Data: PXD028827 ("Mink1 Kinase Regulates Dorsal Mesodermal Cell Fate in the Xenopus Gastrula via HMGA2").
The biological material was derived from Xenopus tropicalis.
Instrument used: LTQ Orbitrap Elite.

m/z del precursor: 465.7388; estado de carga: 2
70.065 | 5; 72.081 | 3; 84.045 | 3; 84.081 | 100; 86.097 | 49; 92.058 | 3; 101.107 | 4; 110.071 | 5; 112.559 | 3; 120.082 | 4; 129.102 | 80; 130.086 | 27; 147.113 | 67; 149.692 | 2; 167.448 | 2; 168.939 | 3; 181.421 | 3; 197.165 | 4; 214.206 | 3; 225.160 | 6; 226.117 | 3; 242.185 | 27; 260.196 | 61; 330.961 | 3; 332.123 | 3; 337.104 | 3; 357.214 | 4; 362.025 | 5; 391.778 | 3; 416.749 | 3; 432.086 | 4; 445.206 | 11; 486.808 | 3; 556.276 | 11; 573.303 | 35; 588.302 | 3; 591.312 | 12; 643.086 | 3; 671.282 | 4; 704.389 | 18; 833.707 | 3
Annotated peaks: 147.113 is y1 +K, 260.196 is y2 +L, 242.185 is b2 +KI, 357.214 is b3 +D, 671.282 is b5 +FS[Phospho], 129.102 is y1-H2O, 130.086 is y1-NH3, 591.312 is y5-H3PO4, 704.389 is y6-H3PO4, 225.160 is b2-NH3, 573.303 is b5-H3PO4, 101.107 is a1, 416.749 is precursor-H3PO4++, 84.081 is immonium K-NH3, 86.097 is immonium L/I, 120.082 is immonium F
Rank 1: KIDFS[Phospho]LK
Confidence in the match: very strong
Formula: C40H68N9O14P; Calculated monoisotopic mass: 929.4623 Da; Precursor mass error: +0.8 ppm; Backbone bonds with an ion: 4 of 6; Measured neutral mass: 929.463 Da; Residues the ladder does not order: K1-I2, F4-S5